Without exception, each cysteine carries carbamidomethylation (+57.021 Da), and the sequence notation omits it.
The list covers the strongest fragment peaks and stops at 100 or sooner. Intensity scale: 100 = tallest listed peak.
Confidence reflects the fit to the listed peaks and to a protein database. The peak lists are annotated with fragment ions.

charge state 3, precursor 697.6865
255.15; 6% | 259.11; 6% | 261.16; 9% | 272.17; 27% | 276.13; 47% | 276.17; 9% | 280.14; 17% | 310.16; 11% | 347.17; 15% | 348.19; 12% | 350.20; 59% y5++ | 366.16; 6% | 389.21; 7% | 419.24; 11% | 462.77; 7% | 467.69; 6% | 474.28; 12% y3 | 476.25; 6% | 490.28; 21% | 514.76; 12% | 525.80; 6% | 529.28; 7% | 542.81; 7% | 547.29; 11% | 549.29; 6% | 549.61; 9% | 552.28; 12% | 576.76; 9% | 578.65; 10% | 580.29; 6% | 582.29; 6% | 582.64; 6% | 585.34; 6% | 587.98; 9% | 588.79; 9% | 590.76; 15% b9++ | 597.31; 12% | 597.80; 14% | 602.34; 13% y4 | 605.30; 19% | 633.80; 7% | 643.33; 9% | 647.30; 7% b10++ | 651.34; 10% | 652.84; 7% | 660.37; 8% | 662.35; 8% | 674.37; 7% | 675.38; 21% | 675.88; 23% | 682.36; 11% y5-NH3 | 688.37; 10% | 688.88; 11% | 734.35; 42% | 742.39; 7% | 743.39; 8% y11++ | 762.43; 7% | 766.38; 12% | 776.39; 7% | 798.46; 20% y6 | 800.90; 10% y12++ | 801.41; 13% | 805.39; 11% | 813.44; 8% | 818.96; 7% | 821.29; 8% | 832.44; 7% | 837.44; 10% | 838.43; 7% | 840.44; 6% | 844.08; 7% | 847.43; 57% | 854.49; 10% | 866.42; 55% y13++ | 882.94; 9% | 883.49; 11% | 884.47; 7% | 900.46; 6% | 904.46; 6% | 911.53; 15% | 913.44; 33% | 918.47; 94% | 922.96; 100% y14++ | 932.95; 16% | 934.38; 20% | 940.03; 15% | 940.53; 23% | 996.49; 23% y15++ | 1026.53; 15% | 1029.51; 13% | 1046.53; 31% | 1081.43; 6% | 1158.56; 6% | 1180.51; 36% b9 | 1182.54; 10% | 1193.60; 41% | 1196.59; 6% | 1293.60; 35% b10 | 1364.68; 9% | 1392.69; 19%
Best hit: VFIMDRCEELVPQWLR (confidence 99%)
Modified residues: only the fixed ones | Precursor error: -3.1 ppm | Intensity explained: 26% | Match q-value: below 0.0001 | From protein: Chaperone protein HtpG (htpG, Q1CZI7) | Position in protein: 312-327 | Taxon: Myxococcus xanthus | Stretches of unproven order: R6-E9, W14-R16

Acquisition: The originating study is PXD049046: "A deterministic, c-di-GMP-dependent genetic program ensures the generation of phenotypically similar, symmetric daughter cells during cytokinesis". The sample originates from Myxococcus xanthus. Recorded for this sample: material: cells; treatment: biotin 100 µM and cephalexin 35 µg/ml; time: 4 h; medium: 1% CTT liquid medium; extract: streptavidin enrichment of biotinylated proteins, on-bead tryptic digest. Digested with trypsin. Mass spectrometer: Orbitrap Exploris 480. Fragmentation method: HCD.